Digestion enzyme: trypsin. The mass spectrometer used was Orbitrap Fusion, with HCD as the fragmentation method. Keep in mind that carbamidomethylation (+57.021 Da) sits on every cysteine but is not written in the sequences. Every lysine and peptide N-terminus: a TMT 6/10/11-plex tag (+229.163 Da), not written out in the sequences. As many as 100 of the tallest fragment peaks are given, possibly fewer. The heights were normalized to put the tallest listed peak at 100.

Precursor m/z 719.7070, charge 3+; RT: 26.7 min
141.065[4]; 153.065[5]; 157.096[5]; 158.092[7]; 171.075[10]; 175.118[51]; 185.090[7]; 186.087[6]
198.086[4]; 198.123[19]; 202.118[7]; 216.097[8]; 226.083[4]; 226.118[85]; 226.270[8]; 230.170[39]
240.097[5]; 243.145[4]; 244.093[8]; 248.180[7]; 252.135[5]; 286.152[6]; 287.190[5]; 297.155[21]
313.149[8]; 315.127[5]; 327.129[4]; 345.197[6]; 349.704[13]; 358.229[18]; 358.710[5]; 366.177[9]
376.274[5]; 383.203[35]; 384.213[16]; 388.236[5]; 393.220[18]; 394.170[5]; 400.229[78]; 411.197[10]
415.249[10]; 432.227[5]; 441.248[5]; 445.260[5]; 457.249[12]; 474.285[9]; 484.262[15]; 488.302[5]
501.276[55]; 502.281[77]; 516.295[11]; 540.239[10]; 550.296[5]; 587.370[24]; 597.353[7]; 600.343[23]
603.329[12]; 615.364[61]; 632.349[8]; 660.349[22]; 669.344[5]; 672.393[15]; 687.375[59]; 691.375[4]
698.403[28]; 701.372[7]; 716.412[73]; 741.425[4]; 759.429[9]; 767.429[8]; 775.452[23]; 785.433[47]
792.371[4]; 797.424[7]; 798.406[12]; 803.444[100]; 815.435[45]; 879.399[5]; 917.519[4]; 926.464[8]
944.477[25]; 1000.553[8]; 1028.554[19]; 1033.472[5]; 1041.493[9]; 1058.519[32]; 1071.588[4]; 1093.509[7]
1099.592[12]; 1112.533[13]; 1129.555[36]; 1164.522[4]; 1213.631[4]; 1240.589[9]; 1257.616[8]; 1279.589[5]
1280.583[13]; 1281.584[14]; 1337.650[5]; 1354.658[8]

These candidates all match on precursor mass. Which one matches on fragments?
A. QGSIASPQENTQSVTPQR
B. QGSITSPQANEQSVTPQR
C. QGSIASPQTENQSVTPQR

B

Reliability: high, 99%
Ion assignments: 157.096 int SP-CO | 158.092 y1-NH3 | 175.118 y1 | 185.090 int SP | 186.087 int AN | 198.086 int QS-H2O | 198.123 int PQ-CO | 216.097 int QS | 226.083 int NE-H2O | 226.118 int PQ | 230.170 whole tag | 244.093 int NE | 286.152 y2-NH3 | 297.155 int PQA | 313.149 int SPQ | 315.127 int ANE | 358.229 b1 | 383.203 y3-NH3 | 400.229 y3 | 411.197 int PQAN | 415.249 b2 | 474.285 a3 | 501.276 y4 | 502.281 b3 | 540.239 int PQANE | 587.370 a4 | 597.353 b4-H2O | 600.343 y5 | 615.364 b4 | 687.375 y6 | 698.403 b5-H2O | 716.412 b5 | 775.452 a6 | 785.433 b6-H2O | 797.424 y7-H2O | 798.406 y7-NH3 | 803.444 b6 | 815.435 y7 | 926.464 y8-H2O | 944.477 y8 | 1000.553 a8 | 1028.554 b8 | 1041.493 y9-NH3 | 1058.519 y9 | 1099.592 b9 | 1112.533 y10-NH3 | 1129.555 y10 | 1213.631 b10 | 1240.589 y11-NH3 | 1257.616 y11 | 1337.650 y12-NH3 | 1354.658 y12